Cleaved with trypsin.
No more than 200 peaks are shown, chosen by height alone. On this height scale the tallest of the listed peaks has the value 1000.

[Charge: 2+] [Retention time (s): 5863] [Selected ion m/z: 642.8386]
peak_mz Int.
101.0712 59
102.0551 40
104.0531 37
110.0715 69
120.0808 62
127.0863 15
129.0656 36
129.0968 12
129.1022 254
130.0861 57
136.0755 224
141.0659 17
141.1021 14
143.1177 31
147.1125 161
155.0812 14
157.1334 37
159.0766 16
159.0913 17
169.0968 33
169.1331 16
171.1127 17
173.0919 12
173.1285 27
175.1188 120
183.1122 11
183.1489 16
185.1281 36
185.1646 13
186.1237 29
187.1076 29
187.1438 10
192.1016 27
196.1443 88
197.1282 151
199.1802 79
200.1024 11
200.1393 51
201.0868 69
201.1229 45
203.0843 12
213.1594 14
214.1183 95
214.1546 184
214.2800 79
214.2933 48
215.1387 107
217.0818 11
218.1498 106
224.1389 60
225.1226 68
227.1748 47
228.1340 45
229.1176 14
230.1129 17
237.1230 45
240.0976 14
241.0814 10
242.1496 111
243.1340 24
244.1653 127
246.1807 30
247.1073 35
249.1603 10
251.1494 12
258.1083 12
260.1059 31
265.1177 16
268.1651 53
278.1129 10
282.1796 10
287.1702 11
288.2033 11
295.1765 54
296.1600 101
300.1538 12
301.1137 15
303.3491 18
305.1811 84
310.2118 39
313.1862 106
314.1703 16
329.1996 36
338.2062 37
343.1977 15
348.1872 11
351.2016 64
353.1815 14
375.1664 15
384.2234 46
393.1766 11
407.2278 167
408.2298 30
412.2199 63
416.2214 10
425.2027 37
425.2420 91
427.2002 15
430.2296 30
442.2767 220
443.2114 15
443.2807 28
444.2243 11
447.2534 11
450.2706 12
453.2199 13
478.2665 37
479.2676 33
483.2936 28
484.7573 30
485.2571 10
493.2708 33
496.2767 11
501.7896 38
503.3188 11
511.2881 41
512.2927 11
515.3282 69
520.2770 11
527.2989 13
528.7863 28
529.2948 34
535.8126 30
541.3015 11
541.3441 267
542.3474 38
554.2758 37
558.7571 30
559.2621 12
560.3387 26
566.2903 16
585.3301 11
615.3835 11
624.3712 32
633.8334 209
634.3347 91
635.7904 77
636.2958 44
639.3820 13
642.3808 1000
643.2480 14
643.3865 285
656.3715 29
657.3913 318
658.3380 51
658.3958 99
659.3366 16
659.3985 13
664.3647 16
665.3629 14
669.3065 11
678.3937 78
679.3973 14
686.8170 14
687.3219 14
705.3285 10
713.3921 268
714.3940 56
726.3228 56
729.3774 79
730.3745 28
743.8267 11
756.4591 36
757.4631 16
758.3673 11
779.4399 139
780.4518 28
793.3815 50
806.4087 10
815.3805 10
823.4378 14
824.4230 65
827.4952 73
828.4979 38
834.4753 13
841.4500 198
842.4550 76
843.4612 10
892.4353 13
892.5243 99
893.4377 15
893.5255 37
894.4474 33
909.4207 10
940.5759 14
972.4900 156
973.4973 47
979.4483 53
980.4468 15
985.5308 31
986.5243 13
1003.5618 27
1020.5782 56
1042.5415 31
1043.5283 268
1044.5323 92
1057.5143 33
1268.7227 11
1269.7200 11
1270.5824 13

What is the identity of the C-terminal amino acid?
Arginine, symbol R.

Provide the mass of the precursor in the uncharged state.
Mass (neutral) 1283.663 Da, computed as (m/z − 1.00728) × 2.

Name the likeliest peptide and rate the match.
QLAMQGDVPGLR (99%)

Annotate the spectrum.
101.0712 a1 | 104.0531 M immonium | 175.1188 y1 | 214.1546 a2 | 224.1389 b2-H2O | 225.1226 b2-NH3 | 242.1496 b2 | 268.1651 internal PGL | 288.2033 y2 | 295.1765 b3-H2O | 296.1600 b3-NH3 | 301.1137 internal QGD | 313.1862 b3 | 412.2199 y8-H2O(2+) | 427.2002 b4-NH3 | 442.2767 y4 | 443.2807 y4 iso1 | 444.2243 b4 | 541.3441 y5 | 542.3474 y5 iso1 | 554.2758 b5-H2O | 633.8334 precursor-H2O(2+) | 634.3347 precursor-H2O(2+) iso1 | 656.3715 y6 | 713.3921 y7 | 714.3940 y7 iso1 | 726.3228 b7-H2O | 823.4378 y8-H2O | 824.4230 y8-NH3 | 841.4500 y8 | 842.4550 y8 iso1 | 843.4612 y8 iso2 | 972.4900 y9 | 973.4973 y9 iso1 | 1043.5283 y10 | 1044.5323 y10 iso1

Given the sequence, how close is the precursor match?
The m/z calculates to 642.8401, so the error is -2.3 ppm.

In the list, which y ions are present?
y1, y2, y4, y5, y6, y7, y8, y9 and y10.

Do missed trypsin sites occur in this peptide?
It has none.